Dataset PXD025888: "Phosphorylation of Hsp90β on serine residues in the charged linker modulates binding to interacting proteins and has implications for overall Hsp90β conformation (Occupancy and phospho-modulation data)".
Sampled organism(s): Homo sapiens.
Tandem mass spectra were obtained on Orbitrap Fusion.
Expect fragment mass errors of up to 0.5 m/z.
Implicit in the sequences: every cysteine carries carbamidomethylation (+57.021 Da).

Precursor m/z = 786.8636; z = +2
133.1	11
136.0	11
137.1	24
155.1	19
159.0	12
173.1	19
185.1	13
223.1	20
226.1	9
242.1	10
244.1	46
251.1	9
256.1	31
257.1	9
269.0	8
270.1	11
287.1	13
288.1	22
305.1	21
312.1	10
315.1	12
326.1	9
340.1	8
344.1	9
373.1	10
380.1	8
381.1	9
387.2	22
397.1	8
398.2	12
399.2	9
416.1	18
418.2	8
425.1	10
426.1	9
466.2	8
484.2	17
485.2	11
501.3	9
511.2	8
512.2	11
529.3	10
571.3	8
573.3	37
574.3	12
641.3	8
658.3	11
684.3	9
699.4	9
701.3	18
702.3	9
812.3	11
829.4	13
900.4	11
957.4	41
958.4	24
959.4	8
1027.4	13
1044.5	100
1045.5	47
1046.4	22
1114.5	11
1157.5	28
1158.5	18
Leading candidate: GDDQLSGAQQWMTK[Label:13C(6)15N(2)] 99%
Modified residues: a heavy SILAC label on K14; Formula: C59[13C]6H101N17[15N]2O24S; Precursor mass error: -0.2 ppm; Protein: Proline-rich protein PRCC (PRCC, Q92733); Order not fixed by the main ion series: G1-D2
Peak identities: y9+ 1044.5, y9+ 13C 1045.5, y8+ 957.4, y4+ 573.3, y2+ 256.1, y10+ 1157.5, y8+ 13C 958.4, y1-H2O+ 137.1, b3+ 288.1, y3+ 387.2, y1+ 155.1, b2+ 173.1, b4+ 416.1, y10+ 13C 1158.5, y5+ 701.3, y6+ 829.4, y9-NH3+ 1027.4, y4+ 13C 574.3, immonium W 159.0, b4-H2O+ 398.2, b5-NH3+ 512.2, y7+ 900.4, b3-H2O+ 270.1, y6-NH3+ 812.3, b5+ 529.3, y5-NH3+ 684.3, y5+ 13C 702.3, b5-H2O+ 511.2